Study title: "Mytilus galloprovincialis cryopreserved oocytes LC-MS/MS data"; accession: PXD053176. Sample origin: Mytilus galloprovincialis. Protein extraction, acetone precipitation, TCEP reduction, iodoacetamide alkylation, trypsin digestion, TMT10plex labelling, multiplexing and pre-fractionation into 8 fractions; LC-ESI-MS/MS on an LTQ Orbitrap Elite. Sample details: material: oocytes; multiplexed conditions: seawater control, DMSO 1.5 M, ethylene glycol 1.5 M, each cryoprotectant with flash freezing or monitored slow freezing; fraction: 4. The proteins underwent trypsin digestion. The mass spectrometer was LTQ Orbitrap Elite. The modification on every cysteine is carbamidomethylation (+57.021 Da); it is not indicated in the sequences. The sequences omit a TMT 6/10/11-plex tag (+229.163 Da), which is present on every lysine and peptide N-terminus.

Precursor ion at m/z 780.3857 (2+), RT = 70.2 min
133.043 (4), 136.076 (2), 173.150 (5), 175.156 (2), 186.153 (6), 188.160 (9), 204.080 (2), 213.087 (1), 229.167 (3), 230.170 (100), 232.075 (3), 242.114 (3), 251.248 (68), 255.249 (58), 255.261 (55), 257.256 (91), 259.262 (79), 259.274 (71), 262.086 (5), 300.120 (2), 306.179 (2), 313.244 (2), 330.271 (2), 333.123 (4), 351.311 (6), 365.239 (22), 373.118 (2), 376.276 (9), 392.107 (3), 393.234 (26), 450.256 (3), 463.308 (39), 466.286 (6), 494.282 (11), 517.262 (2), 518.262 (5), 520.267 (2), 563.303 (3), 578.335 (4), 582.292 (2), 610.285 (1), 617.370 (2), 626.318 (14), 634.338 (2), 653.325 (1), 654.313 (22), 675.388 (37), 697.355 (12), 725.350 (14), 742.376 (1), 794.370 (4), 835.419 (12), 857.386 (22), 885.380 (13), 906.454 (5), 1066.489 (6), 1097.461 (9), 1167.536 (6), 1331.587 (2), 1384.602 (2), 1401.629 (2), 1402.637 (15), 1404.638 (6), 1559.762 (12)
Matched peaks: 376.276 = y1, 463.308 = y2, 578.335 = y3, 675.388 = y4, 835.419 = y5, 906.454 = y6, 1066.489 = y7, 1167.536 = y8, 393.234 = b1, 494.282 = b2, 654.313 = b3, 725.350 = b4, 885.380 = b5, 1097.461 = b7, 365.239 = a1, 466.286 = a2, 626.318 = a3, 697.355 = a4, 857.386 = a5, 1559.762 = precursor, 300.120 = int PDS, 333.123 = int TCA, 373.118 = int CPD, 392.107 = int CAC, 133.043 = immonium C(cam), 136.076 = immonium Y, 230.170 = cleaved tag
Assignment: YTCACPDSK - 0.99
Modifications: only the fixed ones
Calculated monoisotopic mass: 1558.7525 Da
Mass error: +2.8 ppm
Backbone bonds with an ion: 8 of 8
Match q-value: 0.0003
Neutral mass: 1558.757 Da
Order taken from the database: none